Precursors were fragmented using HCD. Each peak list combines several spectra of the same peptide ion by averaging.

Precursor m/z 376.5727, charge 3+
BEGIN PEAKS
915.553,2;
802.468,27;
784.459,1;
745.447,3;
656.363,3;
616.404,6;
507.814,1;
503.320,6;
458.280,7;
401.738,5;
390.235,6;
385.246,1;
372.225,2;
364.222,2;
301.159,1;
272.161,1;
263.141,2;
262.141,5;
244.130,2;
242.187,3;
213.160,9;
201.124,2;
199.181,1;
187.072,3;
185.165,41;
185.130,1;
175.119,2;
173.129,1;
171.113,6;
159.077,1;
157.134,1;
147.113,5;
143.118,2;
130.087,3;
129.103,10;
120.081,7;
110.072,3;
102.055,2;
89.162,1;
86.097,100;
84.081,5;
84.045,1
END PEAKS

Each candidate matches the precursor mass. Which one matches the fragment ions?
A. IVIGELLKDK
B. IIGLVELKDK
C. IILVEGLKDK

A, which is IVIGELLKDK.

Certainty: very high
Assigned peaks: 84.045 = imm. E-H2O | 84.081 = imm. K-NH3 | 86.097 = imm. L/I | 102.055 = imm. E | 129.103 = y1-H2O | 130.087 = y1-NH3 | 143.118 = IG-CO internal | 147.113 = y1 | 159.077 = GE-CO internal | 171.113 = IG internal | 185.165 = a2 | 187.072 = GE internal | 213.160 = b2 | 242.187 = LK internal | 244.130 = y2-H2O | 262.141 = y2 | 364.222 = y6-H2O 2+ | 372.225 = y3-H2O | 390.235 = y3 | 401.738 = y7 2+ | 458.280 = y8 2+ | 503.320 = y4 | 507.814 = y9 2+ | 616.404 = y5 | 745.447 = y6 | 784.459 = y7-H2O | 802.468 = y7 | 915.553 = y8